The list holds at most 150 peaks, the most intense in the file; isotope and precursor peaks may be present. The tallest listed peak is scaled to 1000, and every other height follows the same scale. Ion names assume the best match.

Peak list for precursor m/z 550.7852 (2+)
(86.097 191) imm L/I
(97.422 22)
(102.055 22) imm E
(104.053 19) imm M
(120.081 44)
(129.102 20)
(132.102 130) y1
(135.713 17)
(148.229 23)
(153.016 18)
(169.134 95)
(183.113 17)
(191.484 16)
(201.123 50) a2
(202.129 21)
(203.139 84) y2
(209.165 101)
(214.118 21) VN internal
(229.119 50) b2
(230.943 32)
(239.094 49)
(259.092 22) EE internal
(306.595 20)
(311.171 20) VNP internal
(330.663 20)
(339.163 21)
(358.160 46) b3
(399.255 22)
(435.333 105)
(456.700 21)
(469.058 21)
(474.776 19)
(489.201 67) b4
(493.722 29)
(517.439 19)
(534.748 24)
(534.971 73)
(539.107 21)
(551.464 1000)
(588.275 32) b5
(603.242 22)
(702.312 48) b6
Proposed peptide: VEEMVNPVAL 99%
Modifications: none
Molecular formula: C48H81N11O16S
Precursor mass error: -2.3 ppm
Source protein: 1-phosphatidylinositol 4,5-bisphosphate phosphodiesterase gamma-1 (PLCG1, P19174)
Position in protein: 846-855

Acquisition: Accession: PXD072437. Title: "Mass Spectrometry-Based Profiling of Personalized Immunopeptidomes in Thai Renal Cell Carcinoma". The sample is from Homo sapiens. Sample conditions: material: kidney tumour tissue; clinical group: renal cell carcinoma; extract: HLA class I immunopeptides (W6/32 immunoprecipitation); fraction: 4. The experiment did not involve protease digestion of the sample. These spectra were measured on Q Exactive HF.